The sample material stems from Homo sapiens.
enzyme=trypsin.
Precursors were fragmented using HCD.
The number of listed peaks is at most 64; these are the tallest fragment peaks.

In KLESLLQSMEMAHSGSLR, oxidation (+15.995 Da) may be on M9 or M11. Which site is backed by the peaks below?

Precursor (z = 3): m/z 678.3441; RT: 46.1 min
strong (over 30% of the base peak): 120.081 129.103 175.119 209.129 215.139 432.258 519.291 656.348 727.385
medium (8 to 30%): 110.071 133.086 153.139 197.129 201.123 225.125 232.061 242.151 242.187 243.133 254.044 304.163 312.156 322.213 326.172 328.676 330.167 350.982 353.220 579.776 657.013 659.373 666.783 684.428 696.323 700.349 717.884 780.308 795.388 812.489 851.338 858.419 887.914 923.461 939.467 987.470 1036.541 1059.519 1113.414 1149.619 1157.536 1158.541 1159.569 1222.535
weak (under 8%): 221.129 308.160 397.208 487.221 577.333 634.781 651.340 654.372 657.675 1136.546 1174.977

Answer: M9 (KLESLLQSM[+15.9949]EMAHSGSLR). y8 at 858.419 and y9 at 987.470: consistent with M9, not with M11.

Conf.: near certain, 99%
Identified fragments:
- imm H, 110.071
- y1, 175.119
- b2, 242.187
- internal-LES-H2O, 312.156
- y6^2, 328.676
- internal-LES, 330.167
- b3-H2O, 353.220
- y4, 432.258
- y5, 519.291
- y6, 656.348
- precursor-CH4SO^3, 657.013
- y12-NH3^2, 666.783
- b6, 684.428
- y7, 727.385
- b7, 812.489
- y8, 858.419
- y16-NH3^2, 887.914
- y9, 987.470
- y11-CH4SO, 1157.536
- y11-CH4SO isotope, 1158.541